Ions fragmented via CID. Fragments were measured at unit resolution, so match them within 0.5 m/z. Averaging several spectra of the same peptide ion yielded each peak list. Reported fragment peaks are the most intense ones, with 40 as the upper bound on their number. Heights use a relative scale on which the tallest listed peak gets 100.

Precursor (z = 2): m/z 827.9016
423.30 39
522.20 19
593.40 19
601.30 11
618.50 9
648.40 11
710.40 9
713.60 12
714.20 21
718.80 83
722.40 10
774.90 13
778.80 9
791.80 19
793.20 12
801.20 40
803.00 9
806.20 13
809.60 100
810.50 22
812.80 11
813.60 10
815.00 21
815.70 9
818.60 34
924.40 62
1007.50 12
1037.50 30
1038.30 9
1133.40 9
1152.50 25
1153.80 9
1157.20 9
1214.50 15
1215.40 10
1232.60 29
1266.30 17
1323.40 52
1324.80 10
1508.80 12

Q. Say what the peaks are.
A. 809.60 [y(7)] | 718.80 [y(13)++] | 924.40 [y(8)] | 1323.40 [y(12)] | 423.30 [y(3)] | 818.60 [precursor-H2O++] | 1037.50 [y(9)] | 1232.60 [b(12)] | 1152.50 [y(10)] | 810.50 [y(7) iso1] | 714.20 [b(7)-NH3] | 522.20 [y(4)] | 593.40 [y(5)] | 1214.50 [b(12)-H2O] | 1508.80 [b(14)] | 601.30 [b(6)-NH3] | 1215.40 [b(12)-H2O iso1] | 722.40 [y(6)] | 1133.40 [b(11)] | 1038.30 [y(9) iso1] | 618.50 [b(6)]

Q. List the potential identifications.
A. AFLGNDIDSEAVFEK 99%

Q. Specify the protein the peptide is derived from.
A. Alpha-mannosidase (ams1, Q9UT61), residues 262 to 276.

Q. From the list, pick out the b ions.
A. b6, b11, b12 and b14.

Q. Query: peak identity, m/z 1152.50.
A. That's y(10) at m/z 1152.50, in other words the last 10 residues (DIDSEAVFEK), charge 1+.

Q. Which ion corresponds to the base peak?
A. What appears at m/z 809.60 is y(7), namely the last 7 residues (SEAVFEK), charge 1+.